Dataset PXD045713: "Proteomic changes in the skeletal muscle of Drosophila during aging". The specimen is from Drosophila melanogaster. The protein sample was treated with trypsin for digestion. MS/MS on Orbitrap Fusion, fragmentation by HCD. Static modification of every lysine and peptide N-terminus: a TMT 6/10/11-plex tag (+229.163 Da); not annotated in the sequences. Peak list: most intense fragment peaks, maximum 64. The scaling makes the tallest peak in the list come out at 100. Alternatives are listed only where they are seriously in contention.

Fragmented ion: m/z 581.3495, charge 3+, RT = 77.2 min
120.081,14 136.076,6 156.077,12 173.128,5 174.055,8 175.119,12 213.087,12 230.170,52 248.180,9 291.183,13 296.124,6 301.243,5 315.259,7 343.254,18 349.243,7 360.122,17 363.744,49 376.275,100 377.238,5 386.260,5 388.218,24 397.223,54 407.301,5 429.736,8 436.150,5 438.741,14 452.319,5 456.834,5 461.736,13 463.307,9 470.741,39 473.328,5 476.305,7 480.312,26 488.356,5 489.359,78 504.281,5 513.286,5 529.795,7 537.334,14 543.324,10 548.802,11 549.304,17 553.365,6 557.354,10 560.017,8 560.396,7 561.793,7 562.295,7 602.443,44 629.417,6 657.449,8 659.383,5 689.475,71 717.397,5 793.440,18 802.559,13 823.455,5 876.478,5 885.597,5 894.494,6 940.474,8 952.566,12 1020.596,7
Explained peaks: y1 (376.275); y2 (489.359); y3 (602.443); y4 (689.475); y5 (802.559); b1 (343.254); b2 (480.312); b3^2 (291.183); b5 (793.440); b5^2 (397.223); b6 (940.474); b6^2 (470.741); y6-CH4SO (885.597); b5-H2O^2 (388.218); b6-CH4SO (876.478); b6-H2O^2 (461.736); b8-H2O^2 (561.793); a1 (315.259); a2 (452.319); a3 (553.365); parent-CH4SO^3 (560.017); int(PD) (213.087); int(PDM(ox)) (360.122); tag ion (230.170); b8-H2O^2 isotope (562.295)
Possible identities: {"LHTPDM(ox)ISLLK": "secure, 99%"}
Modified residues: oxidation on M6
Precursor error: +3.0 ppm
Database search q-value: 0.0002
Protein match: glutaryl-CoA dehydrogenase (ETF) (152078_at, Q9VMC6)
Position in protein: 344-354
Order not fixed by the main ion series: P4-D5